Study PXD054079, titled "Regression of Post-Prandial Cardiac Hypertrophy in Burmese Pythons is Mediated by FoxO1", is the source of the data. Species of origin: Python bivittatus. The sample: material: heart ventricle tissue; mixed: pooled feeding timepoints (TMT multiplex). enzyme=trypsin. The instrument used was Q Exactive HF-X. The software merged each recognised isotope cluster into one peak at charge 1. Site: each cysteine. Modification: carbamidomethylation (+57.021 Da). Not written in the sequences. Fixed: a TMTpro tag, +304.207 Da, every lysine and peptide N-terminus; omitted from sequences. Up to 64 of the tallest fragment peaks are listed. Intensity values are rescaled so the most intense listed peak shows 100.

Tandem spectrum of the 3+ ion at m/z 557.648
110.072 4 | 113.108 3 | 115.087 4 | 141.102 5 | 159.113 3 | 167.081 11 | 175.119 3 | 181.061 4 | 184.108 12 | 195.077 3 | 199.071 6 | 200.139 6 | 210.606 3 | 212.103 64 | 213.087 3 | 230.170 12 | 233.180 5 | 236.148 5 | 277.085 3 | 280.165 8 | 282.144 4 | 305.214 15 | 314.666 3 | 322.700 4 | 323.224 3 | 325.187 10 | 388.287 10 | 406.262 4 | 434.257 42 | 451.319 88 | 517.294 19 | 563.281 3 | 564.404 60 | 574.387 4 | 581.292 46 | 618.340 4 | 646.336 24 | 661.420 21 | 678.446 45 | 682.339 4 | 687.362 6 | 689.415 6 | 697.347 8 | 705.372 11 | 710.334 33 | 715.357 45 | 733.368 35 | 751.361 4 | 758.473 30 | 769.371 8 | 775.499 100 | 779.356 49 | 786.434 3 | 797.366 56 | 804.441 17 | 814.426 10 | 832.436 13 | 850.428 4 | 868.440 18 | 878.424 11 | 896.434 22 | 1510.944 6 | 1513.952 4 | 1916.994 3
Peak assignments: 184.108 is PN-CO internal | 212.103 is PN internal | 277.085 is M[Oxidation]E internal | 305.214 is tag ion | 325.187 is PNL internal | 406.262 is a(1) | 434.257 is b(1) | 451.319 is y(1) | 517.294 is b(2)-CH4SO | 563.281 is b(2)-H2O | 564.404 is y(2) | 581.292 is b(2) | 646.336 is b(3)-CH4SO | 661.420 is y(3)-NH3 | 678.446 is y(3) | 682.339 is a(3) | 710.334 is b(3) | 733.368 is b(4)-CH4SO | 758.473 is y(4)-NH3 | 769.371 is a(4) | 775.499 is y(4) | 779.356 is b(4)-H2O | 797.366 is b(4) | 832.436 is b(5)-CH4SO | 868.440 is a(5) | 878.424 is b(5)-H2O | 896.434 is b(5)
Best hit: EM[Oxidation]ESVPNLK
How sure: 0.99
Modified residues: oxidation on M2; Elemental formula: C60[13C]14H125N13[15N]4O23S; Monoisotopic mass: 1669.9206 Da; Explained intensity: 77%; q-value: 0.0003; Precursor neutral mass: 1669.922 Da